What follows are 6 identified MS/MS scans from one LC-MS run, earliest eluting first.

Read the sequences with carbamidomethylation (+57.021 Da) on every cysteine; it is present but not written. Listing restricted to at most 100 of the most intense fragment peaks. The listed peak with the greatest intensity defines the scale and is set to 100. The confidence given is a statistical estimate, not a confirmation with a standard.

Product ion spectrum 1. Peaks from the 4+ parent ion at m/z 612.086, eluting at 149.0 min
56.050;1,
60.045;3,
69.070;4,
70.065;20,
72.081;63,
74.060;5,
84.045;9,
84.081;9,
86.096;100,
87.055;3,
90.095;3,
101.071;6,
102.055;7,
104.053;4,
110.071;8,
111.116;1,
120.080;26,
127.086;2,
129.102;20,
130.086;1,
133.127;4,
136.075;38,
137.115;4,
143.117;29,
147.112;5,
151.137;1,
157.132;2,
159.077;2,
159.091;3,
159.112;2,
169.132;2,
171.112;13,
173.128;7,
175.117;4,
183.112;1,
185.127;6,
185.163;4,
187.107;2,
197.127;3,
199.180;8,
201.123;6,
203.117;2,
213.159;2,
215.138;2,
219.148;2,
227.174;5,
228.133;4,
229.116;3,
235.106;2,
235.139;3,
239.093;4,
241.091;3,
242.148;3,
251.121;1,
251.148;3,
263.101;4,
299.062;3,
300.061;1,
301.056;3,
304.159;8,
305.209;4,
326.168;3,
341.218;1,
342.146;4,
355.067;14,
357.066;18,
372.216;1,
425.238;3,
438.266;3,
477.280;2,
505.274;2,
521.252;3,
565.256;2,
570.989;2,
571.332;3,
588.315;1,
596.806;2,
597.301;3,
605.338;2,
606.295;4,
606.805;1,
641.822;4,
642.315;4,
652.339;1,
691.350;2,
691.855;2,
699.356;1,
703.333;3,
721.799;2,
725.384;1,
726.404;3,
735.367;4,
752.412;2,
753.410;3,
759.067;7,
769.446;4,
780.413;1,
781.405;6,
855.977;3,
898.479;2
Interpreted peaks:
- 147.112: y1
- 74.060: y1²⁺
- 477.280: y4
- 605.338: y5
- 752.412: y6
- 855.977: y15²⁺
- 570.989: y15³⁺
- 725.384: y19³⁺
- 759.067: y20³⁺
- 171.112: b2
- 735.367: b7
- 129.102: y1-H2O
- 130.086: y1-NH3
- 588.315: y5-NH3
- 143.117: a2
- 173.128: internal VT-CO
- 183.112: internal VT-H2O
- 199.180: internal LI-CO
- 201.123: internal VT
- 227.174: internal LI
- 60.045: immonium S
- 70.065: immonium P
- 72.081: immonium V
- 84.045: immonium Q-NH3
- 84.081: immonium K-NH3
- 86.096: immonium L/I
- 101.071: immonium Q
- 104.053: immonium M
- 120.080: immonium F
- 136.075: immonium Y
Candidate sequences:
1. AVTGYKDPYSGKLISLFQAMKK (confidence 90%)
Mods: none
Formula: C113H181N27O31S
Bonds covered: 7 of 21
Residues the ladder does not order: A1-V2, G4-D7, P8-L16, A19-K21

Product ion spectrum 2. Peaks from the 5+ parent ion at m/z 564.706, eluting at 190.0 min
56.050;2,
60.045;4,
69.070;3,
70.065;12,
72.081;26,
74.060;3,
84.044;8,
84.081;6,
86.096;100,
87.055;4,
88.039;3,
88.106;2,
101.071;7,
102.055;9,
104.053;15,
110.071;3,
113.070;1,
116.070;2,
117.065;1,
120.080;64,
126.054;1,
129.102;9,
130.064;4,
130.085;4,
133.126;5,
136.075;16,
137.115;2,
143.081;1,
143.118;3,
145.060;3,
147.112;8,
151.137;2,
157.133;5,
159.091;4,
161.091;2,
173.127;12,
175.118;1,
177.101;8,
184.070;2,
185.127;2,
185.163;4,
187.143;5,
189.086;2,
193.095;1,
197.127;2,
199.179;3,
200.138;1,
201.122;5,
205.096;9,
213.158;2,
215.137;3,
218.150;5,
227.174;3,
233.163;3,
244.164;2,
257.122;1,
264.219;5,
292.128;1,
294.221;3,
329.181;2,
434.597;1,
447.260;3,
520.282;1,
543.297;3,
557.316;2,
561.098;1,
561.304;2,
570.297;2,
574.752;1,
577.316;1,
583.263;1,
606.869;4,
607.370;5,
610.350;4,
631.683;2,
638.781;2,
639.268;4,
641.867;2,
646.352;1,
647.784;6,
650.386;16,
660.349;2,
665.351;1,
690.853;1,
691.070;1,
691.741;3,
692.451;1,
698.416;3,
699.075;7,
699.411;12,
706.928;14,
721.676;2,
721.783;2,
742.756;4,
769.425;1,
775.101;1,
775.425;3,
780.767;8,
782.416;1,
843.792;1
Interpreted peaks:
- 147.112: y1
- 74.060: y1²⁺
- 218.150: y2
- 606.869: y11²⁺
- 650.386: y12²⁺
- 706.928: y13²⁺
- 699.075: y19³⁺
- 742.756: y20³⁺
- 780.767: y21³⁺
- 205.096: b2
- 292.128: b3
- 583.263: b11²⁺
- 647.784: b12²⁺
- 129.102: y1-H2O
- 130.085: y1-NH3
- 200.138: y2-H2O
- 201.122: y2-NH3
- 641.867: y12-NH3²⁺
- 698.416: y13-NH3²⁺
- 574.752: b11-NH3²⁺
- 638.781: b12-H2O²⁺
- 639.268: b12-NH3²⁺
- 177.101: a2
- 561.098: precursor-H2O⁵⁺
- 561.304: precursor-NH3⁵⁺
- 117.065: internal GS-CO
- 145.060: internal GS
- 157.133: internal AL-CO
- 185.127: internal AL
- 199.179: internal IL-CO
- 227.174: internal IL
- 60.045: immonium S
- 84.044: immonium E-H2O
- 84.081: immonium K-NH3
- 86.096: immonium L/I
- 87.055: immonium N
- 102.055: immonium E
- 104.053: immonium M
- 120.080: immonium F
- 607.370: y11²⁺ iso1
- 699.411: y19³⁺ iso1
Candidate sequences:
1. FGSGMNMGRINEILSNALKRGEIIAK (confidence 90%)
Mods: none
Formula: C121H207N37O36S2
Bonds covered: 12 of 25
Residues the ladder does not order: F1-G2, G4-M5, G8-N11, N16-I24

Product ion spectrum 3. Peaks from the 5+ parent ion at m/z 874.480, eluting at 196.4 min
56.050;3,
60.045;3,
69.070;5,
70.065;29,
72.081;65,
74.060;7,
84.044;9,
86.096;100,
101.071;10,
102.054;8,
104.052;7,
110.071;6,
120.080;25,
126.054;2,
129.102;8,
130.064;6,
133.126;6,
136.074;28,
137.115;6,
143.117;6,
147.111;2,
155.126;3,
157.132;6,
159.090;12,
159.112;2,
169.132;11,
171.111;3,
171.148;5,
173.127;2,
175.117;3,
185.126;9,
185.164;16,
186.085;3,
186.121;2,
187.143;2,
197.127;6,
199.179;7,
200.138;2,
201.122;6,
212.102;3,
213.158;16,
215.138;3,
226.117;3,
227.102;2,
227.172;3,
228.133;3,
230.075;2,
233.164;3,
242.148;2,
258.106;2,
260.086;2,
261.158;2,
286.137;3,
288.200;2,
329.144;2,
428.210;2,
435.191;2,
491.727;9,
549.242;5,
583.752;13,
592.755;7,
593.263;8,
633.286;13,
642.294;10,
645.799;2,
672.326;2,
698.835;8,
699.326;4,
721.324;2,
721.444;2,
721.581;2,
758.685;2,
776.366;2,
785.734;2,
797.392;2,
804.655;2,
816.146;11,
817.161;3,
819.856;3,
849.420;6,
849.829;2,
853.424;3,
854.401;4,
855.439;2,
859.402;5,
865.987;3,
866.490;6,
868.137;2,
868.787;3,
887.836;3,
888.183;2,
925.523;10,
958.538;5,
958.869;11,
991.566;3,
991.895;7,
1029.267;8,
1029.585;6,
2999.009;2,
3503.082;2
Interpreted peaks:
- 147.111: y1
- 74.060: y1²⁺
- 816.146: y21³⁺
- 925.523: y24³⁺
- 958.538: y25³⁺
- 991.566: y26³⁺
- 1029.267: y27³⁺
- 435.191: b8²⁺
- 491.727: b9²⁺
- 549.242: b10²⁺
- 592.755: b11²⁺
- 642.294: b12²⁺
- 698.835: b13²⁺
- 129.102: y1-H2O
- 583.752: b11-H2O²⁺
- 633.286: b12-H2O²⁺
- 143.117: internal GI-CO
- 169.132: internal VP-CO
- 171.111: internal GI
- 185.164: internal VI-CO
- 197.127: internal VP
- 200.138: internal QV-CO
- 213.158: internal VI
- 226.117: internal PQ
- 228.133: internal QV
- 230.075: internal DN
- 233.164: internal IF-CO
- 258.106: internal QE
- 261.158: internal IF
- 286.137: internal DGI
- 329.144: internal QEA
- 428.210: internal VVDN
- 60.045: immonium S
- 70.065: immonium P
- 72.081: immonium V
- 84.044: immonium E-H2O
- 86.096: immonium L/I
- 101.071: immonium Q
- 102.054: immonium E
- 110.071: immonium H
- 120.080: immonium F
- 958.869: y25³⁺ iso1
- 991.895: y26³⁺ iso1
Candidate sequences:
1. DRPQEADGIDSVIVVDNVPQVGPDRLEKLKNVIHKIFSK (confidence 90%)
Mods: none
Formula: C193H319N55O60
Bonds covered: 10 of 38
Residues the ladder does not order: D1-G8, D16-V18, P19-S38

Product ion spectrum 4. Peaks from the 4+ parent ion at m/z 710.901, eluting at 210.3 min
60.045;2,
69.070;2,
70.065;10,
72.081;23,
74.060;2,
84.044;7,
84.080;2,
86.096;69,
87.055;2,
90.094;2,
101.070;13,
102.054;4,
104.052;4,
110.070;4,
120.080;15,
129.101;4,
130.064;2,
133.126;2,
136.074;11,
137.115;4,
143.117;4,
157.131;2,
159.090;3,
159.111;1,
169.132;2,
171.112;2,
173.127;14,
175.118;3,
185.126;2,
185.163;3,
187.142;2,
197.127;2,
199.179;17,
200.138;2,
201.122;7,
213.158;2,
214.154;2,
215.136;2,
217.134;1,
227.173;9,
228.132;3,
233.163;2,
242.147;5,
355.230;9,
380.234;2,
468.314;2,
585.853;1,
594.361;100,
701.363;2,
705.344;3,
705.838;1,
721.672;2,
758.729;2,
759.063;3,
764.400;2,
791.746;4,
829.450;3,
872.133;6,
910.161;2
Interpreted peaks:
- 175.118: y1
- 594.361: y10²⁺
- 701.363: y18³⁺
- 758.729: y20³⁺
- 791.746: y21³⁺
- 829.450: y22³⁺
- 872.133: y23³⁺
- 227.173: b2
- 355.230: b3
- 468.314: b4
- 585.853: y10-NH3²⁺
- 199.179: a2
- 143.117: internal VA-CO
- 157.131: internal AL-CO
- 171.112: internal VA
- 185.126: internal AL
- 185.163: internal LV-CO
- 187.142: internal TL-CO
- 197.127: internal TL-H2O
- 213.158: internal LV
- 214.154: internal LQ-CO
- 215.136: internal TL
- 228.132: internal GAV
- 242.147: internal LQ
- 70.065: immonium P
- 72.081: immonium V
- 74.060: immonium T
- 84.044: immonium Q-NH3
- 86.096: immonium L/I
- 101.070: immonium Q
- 120.080: immonium F
- 159.090: immonium W
- 759.063: y20³⁺ iso1
Candidate sequences:
1. ILQLVATGAVRDWDDPRLFTLTALR (confidence 90%)
Mods: none
Formula: C129H210N36O36
Bonds covered: 7 of 24
Residues the ladder does not order: A6-T7, G8-D15, P16-L24

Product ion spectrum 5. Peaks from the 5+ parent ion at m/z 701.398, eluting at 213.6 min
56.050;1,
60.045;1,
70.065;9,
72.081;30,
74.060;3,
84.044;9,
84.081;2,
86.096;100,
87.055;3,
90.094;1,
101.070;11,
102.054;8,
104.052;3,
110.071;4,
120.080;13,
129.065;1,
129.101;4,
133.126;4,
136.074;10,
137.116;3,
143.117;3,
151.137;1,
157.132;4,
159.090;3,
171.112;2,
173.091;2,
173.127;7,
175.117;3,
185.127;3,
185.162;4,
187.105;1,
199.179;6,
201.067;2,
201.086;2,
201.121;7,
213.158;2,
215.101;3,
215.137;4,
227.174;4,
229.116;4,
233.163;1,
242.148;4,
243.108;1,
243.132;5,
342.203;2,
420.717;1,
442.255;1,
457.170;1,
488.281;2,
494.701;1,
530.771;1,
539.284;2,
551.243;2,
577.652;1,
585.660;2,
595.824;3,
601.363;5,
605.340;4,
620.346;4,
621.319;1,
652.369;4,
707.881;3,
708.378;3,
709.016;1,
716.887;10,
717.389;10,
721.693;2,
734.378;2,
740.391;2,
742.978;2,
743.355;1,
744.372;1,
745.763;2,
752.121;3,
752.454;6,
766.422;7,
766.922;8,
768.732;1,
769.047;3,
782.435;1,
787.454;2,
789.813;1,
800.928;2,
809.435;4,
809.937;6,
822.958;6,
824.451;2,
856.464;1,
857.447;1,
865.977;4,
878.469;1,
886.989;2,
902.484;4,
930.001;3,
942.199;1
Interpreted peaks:
- 175.117: y1
- 605.340: y5
- 734.378: y6
- 539.284: y9²⁺
- 595.824: y10²⁺
- 652.369: y11²⁺
- 716.887: y12²⁺
- 766.422: y13²⁺
- 822.958: y14²⁺
- 886.989: y15²⁺
- 782.435: y20³⁺
- 442.255: b8²⁺
- 809.435: b14²⁺
- 865.977: b15²⁺
- 577.652: b15³⁺
- 930.001: b16²⁺
- 620.346: b16³⁺
- 530.771: y9-NH3²⁺
- 707.881: y12-H2O²⁺
- 708.378: y12-NH3²⁺
- 878.469: y15-NH3²⁺
- 744.372: b13-NH3²⁺
- 800.928: b14-NH3²⁺
- 143.117: internal VA-CO
- 171.112: internal VA
- 173.091: internal AT
- 173.127: internal TV-CO
- 185.162: internal LV-CO
- 199.179: internal LL-CO
- 201.121: internal TV
- 213.158: internal LV
- 215.137: internal EI-CO
- 227.174: internal LL
- 229.116: internal VE
- 242.148: internal LQ
- 243.132: internal EI
- 60.045: immonium S
- 70.065: immonium P
- 72.081: immonium V
- 74.060: immonium T
- 84.044: immonium E-H2O
- 84.081: immonium K-NH3
- 86.096: immonium L/I
- 101.070: immonium Q
- 102.054: immonium E
- 104.052: immonium M
- 120.080: immonium F
- 136.074: immonium Y
- 717.389: y12²⁺ iso1
- 766.922: y13²⁺ iso1
- 809.937: b14²⁺ iso1
Candidate sequences:
1. KRPETVATQFKMSLLQLVEILQSKEPAYVR (confidence 90%)
Mods: none
Formula: C158H264N42O45S
Bonds covered: 13 of 29
Residues the ladder does not order: K1-T8, Q9-F10, K11-L14, Q22-K24, P26-V29

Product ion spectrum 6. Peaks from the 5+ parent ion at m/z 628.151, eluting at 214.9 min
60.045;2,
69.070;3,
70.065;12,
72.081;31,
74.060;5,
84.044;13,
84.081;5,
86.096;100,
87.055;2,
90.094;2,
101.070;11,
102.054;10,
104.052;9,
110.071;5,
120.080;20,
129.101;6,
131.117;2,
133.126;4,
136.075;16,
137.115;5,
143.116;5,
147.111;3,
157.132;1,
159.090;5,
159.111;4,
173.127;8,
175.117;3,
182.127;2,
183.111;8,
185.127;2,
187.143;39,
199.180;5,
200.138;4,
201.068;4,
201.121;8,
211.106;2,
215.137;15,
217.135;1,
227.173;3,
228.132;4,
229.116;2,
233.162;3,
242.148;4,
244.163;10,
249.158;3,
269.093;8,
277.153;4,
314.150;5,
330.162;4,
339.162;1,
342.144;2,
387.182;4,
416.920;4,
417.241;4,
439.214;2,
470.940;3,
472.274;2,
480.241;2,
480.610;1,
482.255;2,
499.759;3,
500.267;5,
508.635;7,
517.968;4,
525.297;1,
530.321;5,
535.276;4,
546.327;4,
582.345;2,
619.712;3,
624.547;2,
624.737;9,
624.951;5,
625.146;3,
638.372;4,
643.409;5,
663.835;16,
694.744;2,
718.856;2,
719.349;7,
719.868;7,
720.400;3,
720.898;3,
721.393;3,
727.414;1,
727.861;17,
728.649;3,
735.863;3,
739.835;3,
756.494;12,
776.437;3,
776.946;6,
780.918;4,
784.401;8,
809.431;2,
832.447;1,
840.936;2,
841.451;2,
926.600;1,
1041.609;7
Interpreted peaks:
- 147.111: y1
- 74.060: y1²⁺
- 244.163: y2
- 499.759: y8²⁺
- 535.276: y9²⁺
- 663.835: y11²⁺
- 727.861: y12²⁺
- 784.401: y13²⁺
- 840.936: y14²⁺
- 228.132: b2
- 129.101: y1-H2O
- 718.856: y12-H2O²⁺
- 719.349: y12-NH3²⁺
- 211.106: b2-NH3
- 339.162: b3-H2O
- 439.214: b4-NH3
- 638.372: b11-H2O²⁺
- 720.400: b12-NH3²⁺
- 101.070: a1
- 200.138: a2
- 624.547: precursor-H2O⁵⁺
- 624.737: precursor-NH3⁵⁺
- 199.180: internal IL-CO
- 201.121: internal VE-CO
- 227.173: internal IL
- 229.116: internal VE
- 242.148: internal IQ
- 249.158: internal LY-CO
- 277.153: internal LY
- 70.065: immonium P
- 72.081: immonium V
- 84.044: immonium E-H2O
- 84.081: immonium K-NH3
- 86.096: immonium L/I
- 87.055: immonium N
- 102.054: immonium E
- 110.071: immonium H
- 120.080: immonium F
- 136.075: immonium Y
- 159.090: immonium W
- 720.898: b12-NH3²⁺ iso1
- 721.393: b12-NH3²⁺ iso2
Candidate sequences:
1. QVEVNVRNKILYLIQAWAHAFRNEPK (confidence 90%)
Mods: none
Formula: C144H226N42O37
Bonds covered: 9 of 25
Residues the ladder does not order: Q1-V2, E3-Y12, A16-W17, H19-E24

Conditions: This sample is of Homo sapiens origin. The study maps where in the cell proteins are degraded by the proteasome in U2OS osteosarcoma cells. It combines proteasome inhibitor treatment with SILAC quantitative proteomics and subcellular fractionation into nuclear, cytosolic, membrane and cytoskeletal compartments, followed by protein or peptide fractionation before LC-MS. Conditions of this sample: strain: U2OS; material: cells; method: SILAC labelling, Q Exactive. For digestion, trypsin was used. MS2 fragmentation method: HCD.